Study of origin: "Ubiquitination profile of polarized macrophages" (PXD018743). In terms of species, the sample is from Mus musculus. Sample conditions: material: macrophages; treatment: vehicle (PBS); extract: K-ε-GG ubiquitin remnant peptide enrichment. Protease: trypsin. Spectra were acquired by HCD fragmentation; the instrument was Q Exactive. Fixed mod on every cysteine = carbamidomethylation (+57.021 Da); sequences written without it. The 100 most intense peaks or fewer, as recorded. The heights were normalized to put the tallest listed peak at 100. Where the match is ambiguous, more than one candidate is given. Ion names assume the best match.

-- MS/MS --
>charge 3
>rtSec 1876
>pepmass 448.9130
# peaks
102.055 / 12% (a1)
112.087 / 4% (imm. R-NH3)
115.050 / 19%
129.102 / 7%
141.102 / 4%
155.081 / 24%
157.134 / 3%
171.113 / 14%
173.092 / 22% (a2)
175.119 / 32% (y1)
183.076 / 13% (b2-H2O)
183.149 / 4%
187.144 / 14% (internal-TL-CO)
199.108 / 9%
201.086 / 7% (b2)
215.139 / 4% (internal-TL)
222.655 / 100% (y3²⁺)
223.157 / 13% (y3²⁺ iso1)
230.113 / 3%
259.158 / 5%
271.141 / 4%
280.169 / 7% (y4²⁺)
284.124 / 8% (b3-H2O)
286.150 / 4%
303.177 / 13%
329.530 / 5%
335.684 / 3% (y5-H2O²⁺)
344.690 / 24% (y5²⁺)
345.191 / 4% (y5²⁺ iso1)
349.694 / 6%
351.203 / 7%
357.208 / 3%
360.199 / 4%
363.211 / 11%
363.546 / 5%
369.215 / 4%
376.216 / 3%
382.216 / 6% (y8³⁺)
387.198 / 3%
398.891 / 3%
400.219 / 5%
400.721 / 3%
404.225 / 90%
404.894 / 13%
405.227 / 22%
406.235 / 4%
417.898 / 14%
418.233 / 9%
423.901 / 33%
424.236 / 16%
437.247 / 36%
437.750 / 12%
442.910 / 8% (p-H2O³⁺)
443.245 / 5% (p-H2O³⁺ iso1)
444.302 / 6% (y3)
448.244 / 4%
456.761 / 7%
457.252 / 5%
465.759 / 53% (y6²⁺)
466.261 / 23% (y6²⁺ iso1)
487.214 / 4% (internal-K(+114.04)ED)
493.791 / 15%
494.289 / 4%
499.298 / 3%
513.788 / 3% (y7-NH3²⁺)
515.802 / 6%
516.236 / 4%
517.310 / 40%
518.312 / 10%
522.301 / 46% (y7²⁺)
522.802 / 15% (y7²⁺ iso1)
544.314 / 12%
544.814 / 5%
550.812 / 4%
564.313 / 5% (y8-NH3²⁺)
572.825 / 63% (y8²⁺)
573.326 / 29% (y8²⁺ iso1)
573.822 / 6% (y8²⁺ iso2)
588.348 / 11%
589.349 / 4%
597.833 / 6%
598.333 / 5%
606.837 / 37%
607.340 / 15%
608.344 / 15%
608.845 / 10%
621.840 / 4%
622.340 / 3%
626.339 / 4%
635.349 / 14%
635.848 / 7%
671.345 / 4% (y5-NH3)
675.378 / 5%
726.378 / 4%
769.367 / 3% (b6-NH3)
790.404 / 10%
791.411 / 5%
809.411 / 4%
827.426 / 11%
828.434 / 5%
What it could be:
1. EATLK(+114.04)EDLRR (confidence 99%)
Formula: C55H97N19O20
Calculated monoisotopic mass: 1343.7157 Da
Explained intensity: 43%
Bonds covered: 7 of 9
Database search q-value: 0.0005
Neutral mass: 1343.717 Da
Residues whose order the peaks leave open: E1-A2, L8-R9